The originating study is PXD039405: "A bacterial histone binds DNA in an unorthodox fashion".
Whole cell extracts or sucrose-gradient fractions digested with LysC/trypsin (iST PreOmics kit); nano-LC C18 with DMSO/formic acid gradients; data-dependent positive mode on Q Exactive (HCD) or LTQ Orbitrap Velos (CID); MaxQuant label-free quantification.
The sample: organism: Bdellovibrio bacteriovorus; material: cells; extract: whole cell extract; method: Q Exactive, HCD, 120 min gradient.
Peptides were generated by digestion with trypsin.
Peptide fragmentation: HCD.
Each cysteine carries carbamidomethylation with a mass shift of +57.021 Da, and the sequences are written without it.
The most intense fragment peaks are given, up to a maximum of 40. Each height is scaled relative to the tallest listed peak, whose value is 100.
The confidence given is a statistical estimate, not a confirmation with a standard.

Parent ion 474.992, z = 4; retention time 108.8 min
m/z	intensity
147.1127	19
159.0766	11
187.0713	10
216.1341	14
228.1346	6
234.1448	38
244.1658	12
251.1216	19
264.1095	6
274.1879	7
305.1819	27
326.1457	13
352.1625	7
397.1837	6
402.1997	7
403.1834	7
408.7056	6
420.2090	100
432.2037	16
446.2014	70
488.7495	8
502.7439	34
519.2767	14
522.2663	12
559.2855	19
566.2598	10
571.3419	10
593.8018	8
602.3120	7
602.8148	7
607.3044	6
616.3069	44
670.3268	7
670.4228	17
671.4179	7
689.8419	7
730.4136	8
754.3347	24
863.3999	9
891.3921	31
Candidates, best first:
* STHAELDHILNFVDASK (prob. 99%)
Formula: C83H129N23O28
Backbone bonds with an ion: 12 of 16
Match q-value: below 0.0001
Residues the ladder does not order: S1-H3, E5-D7
Labelled peaks: y1 = 147.1127; int AS = 159.0766; int DA = 187.0713; y2-H2O = 216.1341; int LN = 228.1346; y2 = 234.1448; y3 = 305.1819; b3 = 326.1457; b4 = 397.1837; y4-H2O = 402.1997; y4-NH3 = 403.1834; y4 = 420.2090; b8^2 = 446.2014; b9^2 = 502.7439; y5 = 519.2767; b10^2 = 559.2855; b11-H2O^2 = 607.3044; b11^2 = 616.3069; b12^2 = 689.8419; b7 = 754.3347; a8 = 863.3999; b8 = 891.3921